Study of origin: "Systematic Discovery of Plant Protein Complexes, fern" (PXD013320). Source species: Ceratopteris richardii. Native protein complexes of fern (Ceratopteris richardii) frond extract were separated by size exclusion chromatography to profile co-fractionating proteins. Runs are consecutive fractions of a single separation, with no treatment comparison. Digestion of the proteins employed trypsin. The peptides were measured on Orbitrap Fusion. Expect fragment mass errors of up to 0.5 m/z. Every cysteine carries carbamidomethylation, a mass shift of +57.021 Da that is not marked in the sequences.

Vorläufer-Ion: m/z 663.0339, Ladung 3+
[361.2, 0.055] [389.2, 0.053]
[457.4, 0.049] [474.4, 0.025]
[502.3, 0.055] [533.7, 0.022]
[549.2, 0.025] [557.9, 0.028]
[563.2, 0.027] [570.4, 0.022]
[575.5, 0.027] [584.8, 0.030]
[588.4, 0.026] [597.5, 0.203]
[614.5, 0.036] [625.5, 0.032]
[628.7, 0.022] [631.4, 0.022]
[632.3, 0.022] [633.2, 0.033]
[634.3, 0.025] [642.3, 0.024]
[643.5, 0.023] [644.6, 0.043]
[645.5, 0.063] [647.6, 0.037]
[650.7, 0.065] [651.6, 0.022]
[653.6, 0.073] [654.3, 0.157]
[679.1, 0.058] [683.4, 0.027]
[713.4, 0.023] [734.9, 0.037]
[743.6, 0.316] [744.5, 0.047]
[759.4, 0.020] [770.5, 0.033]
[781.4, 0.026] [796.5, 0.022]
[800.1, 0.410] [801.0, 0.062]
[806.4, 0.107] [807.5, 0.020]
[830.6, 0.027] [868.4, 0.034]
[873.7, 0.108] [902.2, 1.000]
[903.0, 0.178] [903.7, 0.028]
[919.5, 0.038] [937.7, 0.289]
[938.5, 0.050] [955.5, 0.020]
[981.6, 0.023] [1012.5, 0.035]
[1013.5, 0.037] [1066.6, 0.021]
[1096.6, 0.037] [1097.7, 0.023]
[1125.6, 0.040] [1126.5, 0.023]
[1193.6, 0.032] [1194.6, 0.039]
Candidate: IAGFIEELPFVQAAKPEK
Reliability: 99%
Other candidates: none found
PTMs: none
Calculated monoisotopic mass: 1986.0826 Da
Intensity explained: 50%
Bonds covered: 6 of 17
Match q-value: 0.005
Protein: glutathione transferase (KP509_05G069400, A0A8T2URL7)
Position in protein: 194-211
Neutral mass: 1986.080 Da
Order taken from the database: G3-F4, E7-L8, P9-K18
Matched peaks: 389.2 b4, 502.3 b5, 557.9 y10^2, 631.4 b6, 679.1 y12^2, 743.6 y13^2, 800.1 y14^2, 873.7 y15^2 or b8, 902.2 y16^2, 937.7 y17^2